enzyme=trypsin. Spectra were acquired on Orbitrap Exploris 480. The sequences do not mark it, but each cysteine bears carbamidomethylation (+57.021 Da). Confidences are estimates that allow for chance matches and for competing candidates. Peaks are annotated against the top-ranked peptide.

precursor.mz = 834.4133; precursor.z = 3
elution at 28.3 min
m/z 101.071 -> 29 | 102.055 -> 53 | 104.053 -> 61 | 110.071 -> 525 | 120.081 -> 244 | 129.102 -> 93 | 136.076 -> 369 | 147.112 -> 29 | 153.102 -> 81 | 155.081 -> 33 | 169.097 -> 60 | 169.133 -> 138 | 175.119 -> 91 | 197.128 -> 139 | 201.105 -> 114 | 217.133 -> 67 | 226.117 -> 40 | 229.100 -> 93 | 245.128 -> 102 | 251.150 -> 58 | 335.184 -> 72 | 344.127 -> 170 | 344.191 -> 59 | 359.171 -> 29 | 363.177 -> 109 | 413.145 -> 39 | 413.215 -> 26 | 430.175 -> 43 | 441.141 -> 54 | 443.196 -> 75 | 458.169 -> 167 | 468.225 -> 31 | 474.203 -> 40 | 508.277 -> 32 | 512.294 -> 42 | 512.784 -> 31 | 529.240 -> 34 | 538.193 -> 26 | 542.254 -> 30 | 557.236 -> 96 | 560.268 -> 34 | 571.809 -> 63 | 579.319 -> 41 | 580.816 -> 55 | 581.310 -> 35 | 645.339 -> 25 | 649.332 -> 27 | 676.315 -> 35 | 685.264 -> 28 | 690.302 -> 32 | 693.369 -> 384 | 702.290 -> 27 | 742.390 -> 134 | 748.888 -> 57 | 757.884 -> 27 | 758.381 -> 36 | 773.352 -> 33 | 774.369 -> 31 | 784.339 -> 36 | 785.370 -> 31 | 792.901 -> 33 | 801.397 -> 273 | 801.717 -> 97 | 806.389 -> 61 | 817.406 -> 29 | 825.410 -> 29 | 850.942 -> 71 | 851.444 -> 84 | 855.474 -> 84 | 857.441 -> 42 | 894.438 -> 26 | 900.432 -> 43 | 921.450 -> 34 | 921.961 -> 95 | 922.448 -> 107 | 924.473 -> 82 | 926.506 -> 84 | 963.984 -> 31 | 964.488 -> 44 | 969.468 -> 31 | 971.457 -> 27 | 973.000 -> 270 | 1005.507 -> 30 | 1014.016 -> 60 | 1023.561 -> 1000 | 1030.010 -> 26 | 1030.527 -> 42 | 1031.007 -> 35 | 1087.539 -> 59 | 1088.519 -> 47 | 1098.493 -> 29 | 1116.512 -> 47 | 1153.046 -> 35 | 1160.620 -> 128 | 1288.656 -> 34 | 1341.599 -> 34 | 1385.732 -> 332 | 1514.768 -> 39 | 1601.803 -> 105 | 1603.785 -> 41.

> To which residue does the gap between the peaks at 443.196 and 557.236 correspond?
The difference is 114.040, which corresponds to asparagine (N), residue mass 114.043.

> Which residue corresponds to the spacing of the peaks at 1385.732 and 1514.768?
The residue matching the gap of 129.036 is glutamate (E), residue mass 129.043.

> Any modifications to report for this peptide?
No, none to report.

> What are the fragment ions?
175.119 (y(1)), 579.319 (y(5)), 742.390 (y(6)), 855.474 (y(7)), 926.506 (y(8)), 1023.561 (y(9)), 512.294 (y(9) 2+), 1160.620 (y(10)), 580.816 (y(10) 2+), 1288.656 (y(12)), 1385.732 (y(13)), 693.369 (y(13) 2+), 1514.768 (y(14)), 757.884 (y(14) 2+), 1601.803 (y(15)), 801.397 (y(15) 2+), 850.942 (y(16) 2+), 924.473 (y(17) 2+), 973.000 (y(18) 2+), 1030.010 (y(19) 2+), 1087.539 (y(20) 2+), 1153.046 (y(21) 2+), 197.128 (b(2)), 443.196 (b(4)), 557.236 (b(5)), 900.432 (b(8)), 1116.512 (b(10)), 1341.599 (b(13)), 748.888 (y(14)-H2O 2+), 792.901 (y(15)-NH3 2+), 963.984 (y(18)-H2O 2+), 964.488 (y(18)-NH3 2+), 784.339 (b(7)-NH3), 969.468 (b(9)-H2O), 1098.493 (b(10)-H2O), 169.133 (a(2)), 529.240 (a(5)), 155.081 (internal PG), 169.097 (internal PA), 201.105 (internal PM-CO), 217.133 (internal PF-CO), 226.117 (internal PGA), 229.100 (internal PM), 245.128 (internal PF), 344.127 (internal PMD), 359.171 (internal NPF), 363.177 (internal PGAH), 458.169 (internal PMDN), 560.268 (internal PFVSE), 702.290 (internal PMDNPF), 102.055 (imm. E), 104.053 (imm. M), 110.071 (imm. H), 120.081 (imm. F), 136.076 (imm. Y), 758.381 (y(14) 2+ iso1), 851.444 (y(16) 2+ iso1)

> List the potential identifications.
  VPMDNPFVSEPGAHPAIYAYGIR (prob. 99%)